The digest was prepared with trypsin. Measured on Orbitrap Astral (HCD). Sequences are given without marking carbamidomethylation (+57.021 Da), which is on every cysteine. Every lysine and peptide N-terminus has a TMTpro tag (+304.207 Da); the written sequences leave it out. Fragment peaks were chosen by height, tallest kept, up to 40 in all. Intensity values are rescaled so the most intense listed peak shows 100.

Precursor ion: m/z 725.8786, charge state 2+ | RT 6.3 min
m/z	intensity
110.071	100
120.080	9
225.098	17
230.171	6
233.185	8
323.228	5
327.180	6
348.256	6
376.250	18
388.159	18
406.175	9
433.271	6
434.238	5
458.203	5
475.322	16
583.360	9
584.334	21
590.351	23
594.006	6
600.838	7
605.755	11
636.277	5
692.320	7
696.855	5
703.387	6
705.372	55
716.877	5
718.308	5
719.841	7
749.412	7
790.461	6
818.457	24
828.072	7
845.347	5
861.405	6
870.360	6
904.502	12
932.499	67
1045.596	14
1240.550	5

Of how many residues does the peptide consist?
The peptide is 10 residues long.

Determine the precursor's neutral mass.
With 1.00728 as the proton mass, (m/z − 1.00728) × 2 = 1449.743 Da.

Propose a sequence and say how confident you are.
AVDDLNLHSY
Estimated probability: 0.99

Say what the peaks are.
110.07 (immonium H), 225.10 (internal HS), 348.26 (a1), 376.25 (b1), 388.16 (y3-H2O), 406.18 (y3), 475.32 (b2), 590.35 (b3), 705.37 (b4), 716.88 (prec-H2O²⁺), 790.46 (a5), 818.46 (b5), 861.41 (y7), 904.50 (a6), 932.50 (b6), 1045.60 (b7)

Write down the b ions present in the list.
b1, b2, b3, b4, b5, b6 and b7.

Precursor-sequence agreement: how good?
Calculated m/z: 725.8785; error: +0.1 ppm.